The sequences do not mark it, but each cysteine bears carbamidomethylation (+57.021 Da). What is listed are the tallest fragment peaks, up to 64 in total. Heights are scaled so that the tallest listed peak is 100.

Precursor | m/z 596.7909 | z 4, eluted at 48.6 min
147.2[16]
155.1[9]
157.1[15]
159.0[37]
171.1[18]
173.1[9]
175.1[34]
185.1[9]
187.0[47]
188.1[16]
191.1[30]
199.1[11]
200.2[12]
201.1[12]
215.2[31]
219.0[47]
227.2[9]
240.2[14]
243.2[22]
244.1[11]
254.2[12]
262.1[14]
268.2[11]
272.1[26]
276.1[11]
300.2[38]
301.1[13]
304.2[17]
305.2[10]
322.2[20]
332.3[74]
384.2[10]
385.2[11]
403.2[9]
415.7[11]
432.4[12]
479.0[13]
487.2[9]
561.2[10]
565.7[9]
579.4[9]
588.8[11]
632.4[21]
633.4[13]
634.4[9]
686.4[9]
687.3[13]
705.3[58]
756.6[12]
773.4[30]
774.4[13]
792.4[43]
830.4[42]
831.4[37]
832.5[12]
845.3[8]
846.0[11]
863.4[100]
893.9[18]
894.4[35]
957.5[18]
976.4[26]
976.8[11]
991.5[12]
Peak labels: 175.1 y1 +R, 304.2 y2 +E, 561.2 y5 +GEA, 632.4 y6 +A, 830.4 y8 +PT, 187.0 b2 +GE, 300.2 b3 +L, 215.2 b4(2+) +E, 487.2 y4-NH3, 159.0 a2
Hits:
1. GELEGLPTGEKDEAKPTAGEAER (secure, 99%)
Chemical formula: C99H162N28O40 | Matched intensity: 22% | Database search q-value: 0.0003 | Protein: Methyltransferase FkbM domain-containing protein (AB1Y20_007468, A0AB34IYP6) | Residues: 454-476 | Organism: Prymnesium parvum | Neutral mass: 2383.134 Da

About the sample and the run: In terms of species, the sample is from Prymnesium parvum. Cleaved with trypsin. The fragmentation method was HCD, and the measurements were made on Orbitrap Fusion. The fragment scans are low resolution (about ±0.5 m/z).